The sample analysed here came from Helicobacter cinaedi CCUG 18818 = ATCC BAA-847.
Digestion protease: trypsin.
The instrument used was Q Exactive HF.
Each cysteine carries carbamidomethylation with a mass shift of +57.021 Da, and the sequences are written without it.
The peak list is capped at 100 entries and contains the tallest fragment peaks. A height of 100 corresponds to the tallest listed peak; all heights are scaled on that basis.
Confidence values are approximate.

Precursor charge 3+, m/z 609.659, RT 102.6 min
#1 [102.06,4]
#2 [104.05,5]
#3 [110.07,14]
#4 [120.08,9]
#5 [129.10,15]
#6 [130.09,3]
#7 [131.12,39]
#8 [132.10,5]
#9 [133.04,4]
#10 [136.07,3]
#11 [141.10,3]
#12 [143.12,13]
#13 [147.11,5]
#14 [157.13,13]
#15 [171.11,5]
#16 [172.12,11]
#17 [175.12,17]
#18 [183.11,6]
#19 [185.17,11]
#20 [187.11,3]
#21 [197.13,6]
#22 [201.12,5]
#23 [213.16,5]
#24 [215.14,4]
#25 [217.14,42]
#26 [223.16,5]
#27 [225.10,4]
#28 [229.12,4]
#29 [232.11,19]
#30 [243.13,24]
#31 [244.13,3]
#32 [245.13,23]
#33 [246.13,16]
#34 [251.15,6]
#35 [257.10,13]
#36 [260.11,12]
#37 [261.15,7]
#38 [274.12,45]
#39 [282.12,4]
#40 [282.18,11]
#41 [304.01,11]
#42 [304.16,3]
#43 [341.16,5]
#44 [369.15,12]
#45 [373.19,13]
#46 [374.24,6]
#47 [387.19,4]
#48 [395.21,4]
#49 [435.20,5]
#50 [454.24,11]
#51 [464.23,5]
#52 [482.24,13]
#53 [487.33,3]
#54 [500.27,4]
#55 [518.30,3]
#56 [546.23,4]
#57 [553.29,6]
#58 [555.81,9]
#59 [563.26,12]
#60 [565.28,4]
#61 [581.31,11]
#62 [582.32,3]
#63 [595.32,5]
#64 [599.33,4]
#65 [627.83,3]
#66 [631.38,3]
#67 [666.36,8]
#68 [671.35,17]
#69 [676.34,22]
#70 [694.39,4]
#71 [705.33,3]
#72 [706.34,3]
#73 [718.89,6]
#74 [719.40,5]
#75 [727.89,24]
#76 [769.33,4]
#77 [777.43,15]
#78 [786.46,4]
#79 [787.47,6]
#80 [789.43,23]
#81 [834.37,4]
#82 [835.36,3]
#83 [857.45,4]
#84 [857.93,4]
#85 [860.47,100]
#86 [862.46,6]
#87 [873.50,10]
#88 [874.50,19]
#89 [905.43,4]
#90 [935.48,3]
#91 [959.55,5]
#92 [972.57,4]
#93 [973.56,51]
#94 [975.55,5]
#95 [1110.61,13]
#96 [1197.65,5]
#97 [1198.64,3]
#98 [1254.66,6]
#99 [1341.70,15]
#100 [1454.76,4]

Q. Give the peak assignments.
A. 175.12 y1 +R | 304.16 y2 +E | 435.20 y3 +M | 563.26 y4 +Q | 676.34 y5 +L | 789.43 y6 +L | 860.47 y7 +A | 973.56 y8 +I | 1110.61 y9 +H | 555.81 y9++ | 1197.65 y10 +S | 599.33 y10++ | 1254.66 y11 +G | 627.83 y11++ | 1341.70 y12 +S | 671.35 y12++ | 1454.76 y13 +L | 727.89 y13++ | 777.43 y14++ +V | 857.45 y15++ +C | 274.12 b2 +LC | 373.19 b3 +V | 546.23 y4-NH3 | 718.89 y13-H2O++ | 246.13 a2 | 183.11 internal LS-H2O | 185.17 internal VL-CO | 201.12 internal LS | 213.16 internal VL | 223.16 internal HI-CO | 225.10 internal SH | 232.11 internal CV-CO | 251.15 internal HI | 260.11 internal CV | 282.12 internal GSH | 369.15 internal SGSH | 395.21 internal GSHI | 102.06 immonium E | 104.05 immonium M | 110.07 immonium H | 133.04 immonium C(cam)

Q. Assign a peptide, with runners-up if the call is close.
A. LCVLSGSHIALLQMER, probability 99%

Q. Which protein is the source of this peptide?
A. nicotinate-nucleotide diphosphorylase (carboxylating) (nadC, A0AAI8QH00), residues 78 to 93.

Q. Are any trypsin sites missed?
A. Zero.

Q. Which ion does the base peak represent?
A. The peak at m/z 860.47 is y7: the last 7 residues (ALLQMER), charge 1+.

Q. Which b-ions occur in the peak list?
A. b2 and b3.